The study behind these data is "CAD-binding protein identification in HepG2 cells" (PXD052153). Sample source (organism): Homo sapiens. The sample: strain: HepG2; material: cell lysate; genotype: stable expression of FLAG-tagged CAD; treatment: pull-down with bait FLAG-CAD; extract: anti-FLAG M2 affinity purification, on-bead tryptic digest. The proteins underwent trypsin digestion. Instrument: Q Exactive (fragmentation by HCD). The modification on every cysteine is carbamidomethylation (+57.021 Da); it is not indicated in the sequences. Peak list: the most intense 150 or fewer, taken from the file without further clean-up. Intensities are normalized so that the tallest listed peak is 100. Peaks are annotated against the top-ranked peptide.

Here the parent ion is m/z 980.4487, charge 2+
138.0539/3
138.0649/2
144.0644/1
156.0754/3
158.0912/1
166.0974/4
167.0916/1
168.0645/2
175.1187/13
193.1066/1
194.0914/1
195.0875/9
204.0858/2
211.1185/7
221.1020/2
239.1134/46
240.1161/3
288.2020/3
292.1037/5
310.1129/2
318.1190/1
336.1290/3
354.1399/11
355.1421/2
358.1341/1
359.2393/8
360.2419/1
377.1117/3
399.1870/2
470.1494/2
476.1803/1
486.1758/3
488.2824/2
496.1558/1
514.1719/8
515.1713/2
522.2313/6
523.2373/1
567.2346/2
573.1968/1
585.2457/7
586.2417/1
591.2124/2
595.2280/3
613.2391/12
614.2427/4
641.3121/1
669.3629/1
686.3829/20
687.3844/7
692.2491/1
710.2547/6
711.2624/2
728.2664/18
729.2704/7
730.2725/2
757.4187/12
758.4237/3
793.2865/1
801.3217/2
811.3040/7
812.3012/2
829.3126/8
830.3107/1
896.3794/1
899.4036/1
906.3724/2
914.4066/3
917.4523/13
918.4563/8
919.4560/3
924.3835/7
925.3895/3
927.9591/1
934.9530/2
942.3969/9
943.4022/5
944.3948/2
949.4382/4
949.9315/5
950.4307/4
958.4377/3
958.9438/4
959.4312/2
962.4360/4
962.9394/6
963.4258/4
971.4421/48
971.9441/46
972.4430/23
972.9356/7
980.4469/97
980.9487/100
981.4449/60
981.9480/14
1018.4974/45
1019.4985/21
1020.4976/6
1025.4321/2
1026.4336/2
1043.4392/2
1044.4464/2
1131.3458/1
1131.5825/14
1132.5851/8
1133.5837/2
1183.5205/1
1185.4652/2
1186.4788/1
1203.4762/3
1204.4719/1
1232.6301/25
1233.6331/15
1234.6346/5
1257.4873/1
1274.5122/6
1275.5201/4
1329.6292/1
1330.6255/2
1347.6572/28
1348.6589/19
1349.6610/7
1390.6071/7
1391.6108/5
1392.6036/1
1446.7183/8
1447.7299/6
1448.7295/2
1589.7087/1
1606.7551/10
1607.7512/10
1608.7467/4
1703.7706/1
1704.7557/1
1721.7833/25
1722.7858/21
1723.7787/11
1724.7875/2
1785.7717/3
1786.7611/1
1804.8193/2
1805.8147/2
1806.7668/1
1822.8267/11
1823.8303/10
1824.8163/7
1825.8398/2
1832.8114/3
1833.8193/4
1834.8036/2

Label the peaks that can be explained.
158.0912,y1-NH3
175.1187,y1
211.1185,a2
221.1020,b2-H2O
239.1134,b2
240.1161,b2 M+1
288.2020,y2
336.1290,b3-H2O
354.1399,b3
355.1421,b3 M+1
359.2393,y3
360.2419,y3 M+1
377.1117,TDC internal
399.1870,APTE internal
476.1803,TDCV internal
486.1758,a4
488.2824,y4
496.1558,b4-H2O
514.1719,b4
515.1713,b4 M+1
522.2313,b9(2+)
585.2457,a5
595.2280,b5-H2O
613.2391,b5
614.2427,b5 M+1
686.3829,y6
687.3844,y6 M+1
710.2547,b6-H2O
711.2624,b6-H2O M+1
728.2664,b6
729.2704,b6 M+1
730.2725,b6 M+2
757.4187,y7
758.4237,y7 M+1
801.3217,a7
811.3040,b7-H2O
812.3012,b7-H2O M+1
829.3126,b7
830.3107,b7 M+1
914.4066,a8
917.4523,y8
918.4563,y8 M+1
919.4560,y8 M+2
924.3835,b8-H2O
925.3895,b8-H2O M+1
942.3969,b8
943.4022,b8 M+1
971.4421,precursor-H2O(2+)
971.9441,precursor-H2O(2+) M+1
972.4430,precursor-H2O(2+) M+2
980.4469,precursor(2+)
980.9487,precursor(2+) M+1
981.4449,precursor(2+) M+2
981.9480,precursor(2+) M+3
1018.4974,y9
1019.4985,y9 M+1
1020.4976,y9 M+2
1025.4321,b9-H2O
1026.4336,b9-H2O M+1
1043.4392,b9
1044.4464,b9 M+1
1131.5825,y10
1132.5851,y10 M+1
1133.5837,y10 M+2
1185.4652,b10-H2O
1186.4788,b10-H2O M+1
1203.4762,b10
1204.4719,b10 M+1
1232.6301,y11
1233.6331,y11 M+1
1234.6346,y11 M+2
1274.5122,b11
1275.5201,b11 M+1
1330.6255,y12-NH3
1347.6572,y12
1348.6589,y12 M+1
1349.6610,y12 M+2
1446.7183,y13
1447.7299,y13 M+1
1448.7295,y13 M+2
1606.7551,y14
1607.7512,y14 M+1
1608.7467,y14 M+2
1703.7706,y15-H2O
1704.7557,y15-NH3
1721.7833,y15
1722.7858,y15 M+1
1723.7787,y15 M+2
1724.7875,y15 M+3
1785.7717,b16
1786.7611,b16 M+1
1804.8193,y16-H2O
1805.8147,y16-H2O M+1
1822.8267,y16
1823.8303,y16 M+1

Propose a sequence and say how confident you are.
HTDCVDTITCAPTEAIR [99%]

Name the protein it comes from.
Palmitoleoyl-protein carboxylesterase NOTUM (NOTUM, Q6P988), residues 276 to 292.

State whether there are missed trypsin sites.
No, none.